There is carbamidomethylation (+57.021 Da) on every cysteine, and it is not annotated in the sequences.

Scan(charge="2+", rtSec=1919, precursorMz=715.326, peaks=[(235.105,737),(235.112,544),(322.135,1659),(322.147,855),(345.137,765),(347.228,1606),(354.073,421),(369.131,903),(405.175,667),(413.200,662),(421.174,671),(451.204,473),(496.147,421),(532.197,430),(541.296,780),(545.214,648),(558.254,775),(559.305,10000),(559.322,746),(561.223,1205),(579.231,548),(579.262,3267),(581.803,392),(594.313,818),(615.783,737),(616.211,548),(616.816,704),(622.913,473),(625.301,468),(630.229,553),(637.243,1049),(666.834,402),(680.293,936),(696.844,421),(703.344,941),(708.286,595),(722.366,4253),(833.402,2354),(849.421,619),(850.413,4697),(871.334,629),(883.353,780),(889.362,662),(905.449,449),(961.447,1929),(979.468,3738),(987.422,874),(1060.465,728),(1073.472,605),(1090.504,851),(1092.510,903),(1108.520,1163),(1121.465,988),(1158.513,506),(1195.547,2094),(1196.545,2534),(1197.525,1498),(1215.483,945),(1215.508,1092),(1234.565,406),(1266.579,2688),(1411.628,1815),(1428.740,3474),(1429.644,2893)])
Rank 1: YASEQEYPDLSK
Chance of being right: 99%
PTMs: none; Formula: C63H92N14O24; Matched intensity: 52%; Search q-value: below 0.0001; From protein: creatine kinase (ckba, A0A8C9YSM4); Residues whose order the peaks leave open: P8-D9, L10-K12
Peak identities: 235.105: b2 | 322.135: b3 | 345.137: SEQ internal | 347.228: y3 | 413.200: PDLS internal | 541.296: y5-H2O | 559.305: y5 | 561.223: b5-H2O | 579.231: b5 | 708.286: b6 | 722.366: y6 | 833.402: y7-H2O | 871.334: b7 | 961.447: y8-H2O | 979.468: y8 | 1090.504: y9-H2O | 1108.520: y9 | 1195.547: y10 | 1196.545: y10+i | 1266.579: y11 | 1429.644: precursor

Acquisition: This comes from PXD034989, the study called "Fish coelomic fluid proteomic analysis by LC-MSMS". The peptides come from proteins digested with trypsin. The instrument in this experiment was timsTOF Pro.